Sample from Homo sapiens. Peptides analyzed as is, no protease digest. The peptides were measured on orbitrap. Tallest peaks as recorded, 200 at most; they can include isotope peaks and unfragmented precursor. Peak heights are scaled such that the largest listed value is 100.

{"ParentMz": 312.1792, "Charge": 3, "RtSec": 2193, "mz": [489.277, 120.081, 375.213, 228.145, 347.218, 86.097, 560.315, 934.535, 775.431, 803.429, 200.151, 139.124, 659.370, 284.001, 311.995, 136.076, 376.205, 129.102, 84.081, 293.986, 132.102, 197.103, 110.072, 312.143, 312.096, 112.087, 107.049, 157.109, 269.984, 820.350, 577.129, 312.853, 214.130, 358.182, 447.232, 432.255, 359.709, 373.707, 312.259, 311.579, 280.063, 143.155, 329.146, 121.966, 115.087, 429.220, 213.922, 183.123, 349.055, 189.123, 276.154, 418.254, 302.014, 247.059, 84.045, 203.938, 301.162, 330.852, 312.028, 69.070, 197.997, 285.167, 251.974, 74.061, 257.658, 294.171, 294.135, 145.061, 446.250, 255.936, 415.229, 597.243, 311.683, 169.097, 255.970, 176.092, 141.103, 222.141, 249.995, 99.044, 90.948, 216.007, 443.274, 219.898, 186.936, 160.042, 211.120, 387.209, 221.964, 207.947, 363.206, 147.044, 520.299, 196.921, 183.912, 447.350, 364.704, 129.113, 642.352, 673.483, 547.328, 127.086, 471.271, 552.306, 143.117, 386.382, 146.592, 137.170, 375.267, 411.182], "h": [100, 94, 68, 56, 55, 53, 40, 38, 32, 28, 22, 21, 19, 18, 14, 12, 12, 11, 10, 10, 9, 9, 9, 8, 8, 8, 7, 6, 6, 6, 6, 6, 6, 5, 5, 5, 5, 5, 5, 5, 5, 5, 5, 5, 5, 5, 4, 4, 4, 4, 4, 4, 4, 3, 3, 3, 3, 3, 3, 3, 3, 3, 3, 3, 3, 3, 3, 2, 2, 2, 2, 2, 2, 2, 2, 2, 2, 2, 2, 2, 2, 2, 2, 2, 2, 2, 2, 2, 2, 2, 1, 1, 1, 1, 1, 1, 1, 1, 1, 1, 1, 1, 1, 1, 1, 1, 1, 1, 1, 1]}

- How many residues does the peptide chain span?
  Length: 9 residues.

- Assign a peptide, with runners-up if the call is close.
  RAFAGRSGL
Confidence in the match: 99%

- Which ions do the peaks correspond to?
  {"86.097": "immonium L/I", "112.087": "immonium R-NH3", "120.081": "immonium F", "129.113": "a(1)", "132.102": "y(1)", "145.061": "int(SG)", "189.123": "y(2)", "200.151": "a(2)", "211.120": "b(2)-NH3", "214.130": "int(GR)", "228.145": "b(2)", "276.154": "y(3)", "285.167": "int(AGR)", "301.162": "int(GRS)", "347.218": "a(3)", "358.182": "b(3)-NH3", "364.704": "b(7)-H2O²⁺", "373.707": "b(7)²⁺", "375.213": "b(3)", "415.229": "y(4)-NH3", "418.254": "a(4)", "429.220": "b(4)-NH3", "432.255": "y(4)", "446.250": "b(4)", "471.271": "y(5)-H2O", "489.277": "y(5)", "560.315": "y(6)", "642.352": "b(6)-NH3", "659.370": "b(6)", "775.431": "a(8)", "803.429": "b(8)"}

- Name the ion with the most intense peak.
  The ion y(5) accounts for m/z 489.277: the last 5 residues (GRSGL), charge 1+.

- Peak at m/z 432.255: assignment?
  m/z 432.255 represents y(4), namely the last 4 residues (RSGL), charge 1+.

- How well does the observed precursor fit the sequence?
  The computed m/z is 312.1788; the error is therefore +1.4 ppm.

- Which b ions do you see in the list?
  b2, b3, b4, b6, b7 and b8.